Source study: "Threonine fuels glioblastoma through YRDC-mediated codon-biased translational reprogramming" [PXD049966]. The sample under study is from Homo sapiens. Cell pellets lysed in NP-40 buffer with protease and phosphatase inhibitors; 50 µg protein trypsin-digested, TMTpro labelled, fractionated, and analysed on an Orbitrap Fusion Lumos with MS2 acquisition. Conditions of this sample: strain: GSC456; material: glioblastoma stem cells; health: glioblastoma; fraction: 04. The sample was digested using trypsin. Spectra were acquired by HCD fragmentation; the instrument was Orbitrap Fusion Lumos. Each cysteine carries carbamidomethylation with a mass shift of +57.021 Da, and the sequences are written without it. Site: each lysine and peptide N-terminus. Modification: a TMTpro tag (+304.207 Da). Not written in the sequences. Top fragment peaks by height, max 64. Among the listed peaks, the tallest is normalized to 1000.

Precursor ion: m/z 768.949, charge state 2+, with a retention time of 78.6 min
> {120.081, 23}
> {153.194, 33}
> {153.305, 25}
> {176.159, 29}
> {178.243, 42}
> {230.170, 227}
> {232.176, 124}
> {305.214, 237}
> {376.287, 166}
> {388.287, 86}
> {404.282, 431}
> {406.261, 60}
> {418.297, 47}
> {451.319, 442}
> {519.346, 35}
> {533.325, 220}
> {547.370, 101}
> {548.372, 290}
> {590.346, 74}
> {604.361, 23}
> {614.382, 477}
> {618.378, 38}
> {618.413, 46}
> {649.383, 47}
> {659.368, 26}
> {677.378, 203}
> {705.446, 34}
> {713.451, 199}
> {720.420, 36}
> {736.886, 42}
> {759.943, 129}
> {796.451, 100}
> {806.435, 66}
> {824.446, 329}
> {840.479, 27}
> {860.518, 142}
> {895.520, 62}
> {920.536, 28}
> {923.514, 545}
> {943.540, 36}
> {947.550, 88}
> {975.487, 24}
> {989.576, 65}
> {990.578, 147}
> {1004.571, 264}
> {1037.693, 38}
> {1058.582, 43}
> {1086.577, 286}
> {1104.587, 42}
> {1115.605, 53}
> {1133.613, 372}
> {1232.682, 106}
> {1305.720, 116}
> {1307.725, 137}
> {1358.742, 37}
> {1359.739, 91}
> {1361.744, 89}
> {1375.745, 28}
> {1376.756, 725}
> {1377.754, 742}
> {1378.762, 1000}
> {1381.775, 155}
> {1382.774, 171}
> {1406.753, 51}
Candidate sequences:
* VEGSFVYK 99%
Chemical formula: C60[13C]14H115N11[15N]4O19
Calculated mass: 1535.8845 Da
Specificity: one end was not made by the enzyme
Order taken from the database: none
Peak identities:
> {120.081, 23} <immonium F>
> {153.194, 33} <unassigned>
> {153.305, 25} <unassigned>
> {176.159, 29} <unassigned>
> {178.243, 42} <unassigned>
> {230.170, 227} <unassigned>
> {232.176, 124} <unassigned>
> {305.214, 237} <cleaved tag>
> {376.287, 166} <a1>
> {388.287, 86} <unassigned>
> {404.282, 431} <b1>
> {406.261, 60} <unassigned>
> {418.297, 47} <unassigned>
> {451.319, 442} <y1>
> {519.346, 35} <unassigned>
> {533.325, 220} <b2>
> {547.370, 101} <unassigned>
> {548.372, 290} <unassigned>
> {590.346, 74} <b3>
> {604.361, 23} <unassigned>
> {614.382, 477} <y2>
> {618.378, 38} <unassigned>
> {618.413, 46} <unassigned>
> {649.383, 47} <a4>
> {659.368, 26} <b4-H2O>
> {677.378, 203} <b4>
> {705.446, 34} <unassigned>
> {713.451, 199} <y3>
> {720.420, 36} <unassigned>
> {736.886, 42} <unassigned>
> {759.943, 129} <precursor-H2O²⁺>
> {796.451, 100} <a5>
> {806.435, 66} <b5-H2O>
> {824.446, 329} <b5>
> {840.479, 27} <unassigned>
> {860.518, 142} <y4>
> {895.520, 62} <a6>
> {920.536, 28} <unassigned>
> {923.514, 545} <b6>
> {943.540, 36} <unassigned>
> {947.550, 88} <y5>
> {975.487, 24} <unassigned>
> {989.576, 65} <unassigned>
> {990.578, 147} <unassigned>
> {1004.571, 264} <y6>
> {1037.693, 38} <unassigned>
> {1058.582, 43} <a7>
> {1086.577, 286} <b7>
> {1104.587, 42} <unassigned>
> {1115.605, 53} <y7-H2O>
> {1133.613, 372} <y7>
> {1232.682, 106} <unassigned>
> {1305.720, 116} <unassigned>
> {1307.725, 137} <unassigned>
> {1358.742, 37} <unassigned>
> {1359.739, 91} <unassigned>
> {1361.744, 89} <unassigned>
> {1375.745, 28} <unassigned>
> {1376.756, 725} <unassigned>
> {1377.754, 742} <unassigned>
> {1378.762, 1000} <unassigned>
> {1381.775, 155} <unassigned>
> {1382.774, 171} <unassigned>
> {1406.753, 51} <unassigned>